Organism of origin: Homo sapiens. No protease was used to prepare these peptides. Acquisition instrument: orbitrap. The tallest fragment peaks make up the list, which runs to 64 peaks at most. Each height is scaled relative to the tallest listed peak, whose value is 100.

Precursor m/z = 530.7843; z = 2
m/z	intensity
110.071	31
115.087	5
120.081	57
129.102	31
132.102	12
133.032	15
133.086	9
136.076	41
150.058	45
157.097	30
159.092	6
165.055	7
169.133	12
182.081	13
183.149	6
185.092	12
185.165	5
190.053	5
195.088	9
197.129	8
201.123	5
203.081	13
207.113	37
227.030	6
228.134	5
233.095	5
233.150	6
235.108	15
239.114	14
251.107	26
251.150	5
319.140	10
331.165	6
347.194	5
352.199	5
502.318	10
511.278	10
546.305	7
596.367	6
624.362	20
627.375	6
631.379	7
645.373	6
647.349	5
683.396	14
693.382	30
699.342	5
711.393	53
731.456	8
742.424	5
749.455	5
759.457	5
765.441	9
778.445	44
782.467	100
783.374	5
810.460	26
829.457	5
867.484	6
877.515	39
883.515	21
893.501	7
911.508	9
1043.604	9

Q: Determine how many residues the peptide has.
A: It has 9 residues.

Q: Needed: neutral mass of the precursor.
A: Neutral mass = 2 × (m/z − 1.00728) = 1059.554 Da.

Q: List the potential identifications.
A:
  RPWALSVTM (prob. 99%)

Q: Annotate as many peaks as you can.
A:
150.06 → y1
159.09 → imm W
233.10 → y2-H2O
251.11 → y2
347.19 → b6-H2O 2+
511.28 → b4
596.37 → a5
624.36 → b5
683.40 → a6
693.38 → b6-H2O
711.39 → b6
782.47 → a7
810.46 → b7
883.52 → a8
893.50 → b8-H2O
911.51 → b8
Probably mixed in: SPVFRLETL [z=2] - y1 132.10, b2 185.09, y2 233.15, y5 631.38, y6 778.45, b7 829.46, y7 877.52